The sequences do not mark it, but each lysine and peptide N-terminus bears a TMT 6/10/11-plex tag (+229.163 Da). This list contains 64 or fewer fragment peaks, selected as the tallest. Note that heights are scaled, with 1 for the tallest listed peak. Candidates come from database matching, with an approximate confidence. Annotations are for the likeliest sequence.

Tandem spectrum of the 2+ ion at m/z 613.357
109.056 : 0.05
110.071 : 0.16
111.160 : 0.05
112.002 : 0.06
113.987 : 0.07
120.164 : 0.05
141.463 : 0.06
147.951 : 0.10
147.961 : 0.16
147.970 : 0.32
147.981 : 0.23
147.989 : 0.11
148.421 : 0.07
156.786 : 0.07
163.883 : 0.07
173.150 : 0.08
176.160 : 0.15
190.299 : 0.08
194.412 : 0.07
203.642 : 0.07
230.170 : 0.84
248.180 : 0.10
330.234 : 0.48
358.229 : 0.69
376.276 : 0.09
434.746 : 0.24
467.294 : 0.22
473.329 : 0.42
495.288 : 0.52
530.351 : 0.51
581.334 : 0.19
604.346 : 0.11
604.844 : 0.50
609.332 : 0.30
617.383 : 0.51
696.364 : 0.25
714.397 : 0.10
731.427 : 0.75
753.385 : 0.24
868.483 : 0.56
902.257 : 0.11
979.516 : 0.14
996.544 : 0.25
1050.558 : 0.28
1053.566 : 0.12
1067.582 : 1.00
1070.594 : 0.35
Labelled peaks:
  230.170 cleaved tag
  731.427 y5
  358.229 b1
  868.483 y6
  495.288 b2
  530.351 y3
  617.383 y4
  604.844 precursor-NH3++
  330.234 a1
  473.329 y2
  609.332 b3
  696.364 b4
  434.746 y6++
  753.385 b5
  467.294 a2
  581.334 a3
  110.071 immonium H
  604.346 precursor-H2O++
  714.397 y5-NH3
  376.276 y1
Putative peptide: QHNSGPK
Confidence: very high
Modified residues: only the fixed ones
Monoisotopic mass: 1224.6981 Da
Share of listed intensity explained: 64%
Backbone bonds with an ion: 6 of 6
Species: Canis lupus
Residues whose order the peaks leave open: none

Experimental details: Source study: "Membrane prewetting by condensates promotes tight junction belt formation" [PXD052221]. organism=Canis lupus familiaris. Recorded for this sample: strain: MDCK-II. Digestion was done with trypsin. The peptides were measured on Orbitrap Fusion Lumos.